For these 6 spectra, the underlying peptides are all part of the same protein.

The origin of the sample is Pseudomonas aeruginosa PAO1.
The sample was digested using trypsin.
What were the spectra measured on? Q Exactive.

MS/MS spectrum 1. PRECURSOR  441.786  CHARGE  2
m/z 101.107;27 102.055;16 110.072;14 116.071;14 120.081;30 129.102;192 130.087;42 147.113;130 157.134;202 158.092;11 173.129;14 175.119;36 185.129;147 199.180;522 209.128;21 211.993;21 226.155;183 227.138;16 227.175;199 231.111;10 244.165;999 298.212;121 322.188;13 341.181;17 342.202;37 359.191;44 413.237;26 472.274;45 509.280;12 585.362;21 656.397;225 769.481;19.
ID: IIAILDPK (confidence 99%)
Ion assignments: y1 = 147.113, y2 = 244.165, y3 = 359.191, y4 = 472.274, y5 = 585.362, y6 = 656.397, y7 = 769.481, b2 = 227.175, b3 = 298.212, y1-H2O = 129.102, y1-NH3 = 130.087, y2-H2O = 226.155, y2-NH3 = 227.138, y3-H2O = 341.181, a2 = 199.180, internal-IA-CO = 157.134, internal-IA = 185.129, internal-ILD = 342.202, internal-AILD = 413.237, immonium K = 101.107

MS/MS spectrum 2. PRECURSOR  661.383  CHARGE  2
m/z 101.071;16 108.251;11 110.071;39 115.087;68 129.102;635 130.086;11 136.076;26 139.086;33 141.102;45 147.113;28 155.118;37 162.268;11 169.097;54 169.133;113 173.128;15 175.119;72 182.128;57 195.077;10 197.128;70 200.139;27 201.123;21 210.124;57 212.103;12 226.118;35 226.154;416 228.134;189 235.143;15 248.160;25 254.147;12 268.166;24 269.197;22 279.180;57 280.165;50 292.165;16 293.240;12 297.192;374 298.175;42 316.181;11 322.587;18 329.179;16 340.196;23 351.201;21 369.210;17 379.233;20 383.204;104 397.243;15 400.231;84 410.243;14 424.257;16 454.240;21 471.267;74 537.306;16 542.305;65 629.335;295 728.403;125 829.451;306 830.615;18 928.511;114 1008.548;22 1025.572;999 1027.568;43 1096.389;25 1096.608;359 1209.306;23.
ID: PKAPVTVSAAPQR (confidence 99%)
Ion assignments: y1 = 175.119, y3 = 400.231, y4 = 471.267, y5 = 542.305, y6 = 629.335, y7 = 728.403, y8 = 829.451, y9 = 928.511, y10 = 1025.572, y11 = 1096.608, b2 = 226.154, b3 = 297.192, y3-NH3 = 383.204, y4-NH3 = 454.240, y10-NH3 = 1008.548, b3-H2O = 279.180, b3-NH3 = 280.165, a3 = 269.197, internal-AP-CO = 141.102, internal-AP = 169.097, internal-PV-CO = 169.133, internal-VT-CO = 173.128, internal-PV = 197.128, internal-KA = 200.139, internal-VT = 201.123, internal-PQ = 226.118, internal-APV = 268.166, internal-PVT = 298.175, internal-VSAA = 329.179, internal-APVT = 369.210, internal-PVTV = 397.243, immonium Q = 101.071

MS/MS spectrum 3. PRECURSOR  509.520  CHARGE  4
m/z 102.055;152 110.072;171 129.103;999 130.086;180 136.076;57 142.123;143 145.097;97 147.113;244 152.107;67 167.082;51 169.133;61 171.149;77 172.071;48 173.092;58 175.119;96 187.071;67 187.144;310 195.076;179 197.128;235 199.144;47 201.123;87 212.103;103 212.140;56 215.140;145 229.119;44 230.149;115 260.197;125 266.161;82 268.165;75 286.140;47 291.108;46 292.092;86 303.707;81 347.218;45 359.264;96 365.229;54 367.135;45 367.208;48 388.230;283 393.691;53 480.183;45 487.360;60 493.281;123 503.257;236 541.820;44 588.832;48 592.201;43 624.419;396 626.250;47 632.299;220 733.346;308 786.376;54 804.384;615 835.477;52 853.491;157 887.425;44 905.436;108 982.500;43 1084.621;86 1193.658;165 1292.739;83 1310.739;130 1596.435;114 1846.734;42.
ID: NPNNGEVVETKGGN[+0.9840]HKVLK (confidence 95%)
Ion assignments: y1 = 147.113, y2 = 260.197, y3 = 359.264, y4 = 487.360, y5 = 624.419, y7 3+ = 266.161, y8 = 853.491, y10 2+ = 541.820, y12 = 1310.739, b2 = 212.103, b6 = 626.250, y1-H2O = 129.103, y1-NH3 = 130.086, y11-H2O = 1193.658, y12-H2O = 1292.739, b2-NH3 = 195.076, b5-NH3 = 480.183, internal-GEV = 286.140, internal-HKV = 365.229, internal-GGN[+0.9840]H = 367.135, immonium E = 102.055, immonium H = 110.072

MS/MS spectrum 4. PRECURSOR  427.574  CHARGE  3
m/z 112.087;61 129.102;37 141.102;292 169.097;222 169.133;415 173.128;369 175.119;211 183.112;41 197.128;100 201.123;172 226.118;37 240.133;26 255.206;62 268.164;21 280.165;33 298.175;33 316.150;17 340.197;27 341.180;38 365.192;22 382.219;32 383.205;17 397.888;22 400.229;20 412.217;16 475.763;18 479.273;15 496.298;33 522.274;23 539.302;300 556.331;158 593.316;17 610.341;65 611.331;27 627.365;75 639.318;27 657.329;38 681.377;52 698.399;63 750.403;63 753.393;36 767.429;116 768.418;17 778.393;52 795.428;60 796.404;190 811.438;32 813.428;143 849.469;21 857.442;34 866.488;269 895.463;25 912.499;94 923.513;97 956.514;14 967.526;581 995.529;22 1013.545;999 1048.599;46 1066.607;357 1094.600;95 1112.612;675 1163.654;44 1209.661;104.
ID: APVTVS[+27.9949]AAPQRR (confidence 90%)
Ion assignments: y1 = 175.119, y4 = 556.331, y5 = 627.365, y6 = 698.399, y7 = 813.428, y8 = 912.499, y9 = 1013.545, y10 = 1112.612, y11 = 1209.661, b2 = 169.097, b3 = 268.164, y4-NH3 = 539.302, y5-NH3 = 610.341, y6-NH3 = 681.377, y7-H2O = 795.428, y7-NH3 = 796.404, y8-NH3 = 895.463, y9-H2O = 995.529, y10-H2O = 1094.600, a2 = 141.102, internal-PV-CO = 169.133, internal-VT-CO = 173.128, internal-VT-H2O = 183.112, internal-PV = 197.128, internal-VT = 201.123, internal-PQ = 226.118, internal-AAP = 240.133, internal-PVT-H2O = 280.165, internal-PVT = 298.175, internal-TVS[+27.9949] = 316.150, internal-PQR = 382.219, immonium R-NH3 = 112.087

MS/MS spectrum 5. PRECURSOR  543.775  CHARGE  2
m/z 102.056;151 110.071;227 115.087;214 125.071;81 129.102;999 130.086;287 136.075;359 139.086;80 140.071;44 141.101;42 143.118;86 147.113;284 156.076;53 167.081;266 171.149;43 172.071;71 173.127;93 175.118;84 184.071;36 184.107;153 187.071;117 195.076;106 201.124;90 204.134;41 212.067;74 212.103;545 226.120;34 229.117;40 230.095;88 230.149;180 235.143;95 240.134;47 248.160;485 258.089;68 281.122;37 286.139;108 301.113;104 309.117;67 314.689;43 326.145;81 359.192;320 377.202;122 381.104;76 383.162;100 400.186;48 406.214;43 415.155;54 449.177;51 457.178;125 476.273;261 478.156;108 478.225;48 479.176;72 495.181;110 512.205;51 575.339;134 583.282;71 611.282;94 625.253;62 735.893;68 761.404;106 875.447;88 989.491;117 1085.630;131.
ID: PNNGEVVETK (confidence 99%)
Ion assignments: y1 = 147.113, y2 = 248.160, y3 = 377.202, y4 = 476.273, y5 = 575.339, y7 = 761.404, y8 = 875.447, y9 = 989.491, b2 = 212.103, b3 = 326.145, b4 = 383.162, b5 = 512.205, b6 = 611.282, y1-H2O = 129.102, y1-NH3 = 130.086, y2-H2O = 230.149, y3-H2O = 359.192, b2-NH3 = 195.076, b3-NH3 = 309.117, b5-NH3 = 495.181, a2 = 184.107, a6 = 583.282, internal-NG = 172.071, internal-GE = 187.071, internal-EV-CO = 201.124, internal-EV = 229.117, internal-GEV = 286.139, internal-NGE = 301.113, internal-NGEV = 400.186, internal-NNGE = 415.155, immonium E = 102.056

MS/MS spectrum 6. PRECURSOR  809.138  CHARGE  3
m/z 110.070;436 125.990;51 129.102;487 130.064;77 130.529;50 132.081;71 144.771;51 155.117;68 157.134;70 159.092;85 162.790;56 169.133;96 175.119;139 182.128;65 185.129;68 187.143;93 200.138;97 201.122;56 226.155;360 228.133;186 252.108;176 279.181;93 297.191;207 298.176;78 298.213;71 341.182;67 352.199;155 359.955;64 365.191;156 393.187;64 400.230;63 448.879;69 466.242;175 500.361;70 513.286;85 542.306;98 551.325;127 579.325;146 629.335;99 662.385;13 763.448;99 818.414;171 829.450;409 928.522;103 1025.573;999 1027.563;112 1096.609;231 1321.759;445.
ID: TLHNIIAILDPKAPVTVSAAPQR (confidence 99%)
Ion assignments: y1 = 175.119, y3 = 400.230, y5 = 542.306, y6 = 629.335, y8 = 829.450, y9 = 928.522, y10 = 1025.573, y10 2+ = 513.286, y11 = 1096.609, y13 = 1321.759, b3 = 352.199, b4 = 466.242, b5 = 579.325, b7 = 763.448, a2 = 187.143, internal-IA-CO = 157.134, internal-IA = 185.129, internal-KA = 200.138, internal-VT = 201.122, internal-PK = 226.155, internal-NI = 228.133, internal-HN = 252.108, internal-PKA = 297.191, internal-PVT = 298.176, internal-IIA = 298.213, internal-DPK = 341.182, internal-LHN = 365.191, immonium H = 110.070

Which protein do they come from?
MvaT DNA-binding domain-containing protein (PA2667, Q9I0H1).

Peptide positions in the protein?
TLHNIIAILDPKAPVTVSAAPQR (50-72), IIAILDPK (54-61), PKAPVTVSAAPQR (60-72), APVTVSAAPQRR (62-73), NPNNGEVVETKGGNHKVLK (82-100), PNNGEVVETK (83-92).

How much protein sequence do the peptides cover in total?
Out of 117 residues, 43; that is 37%.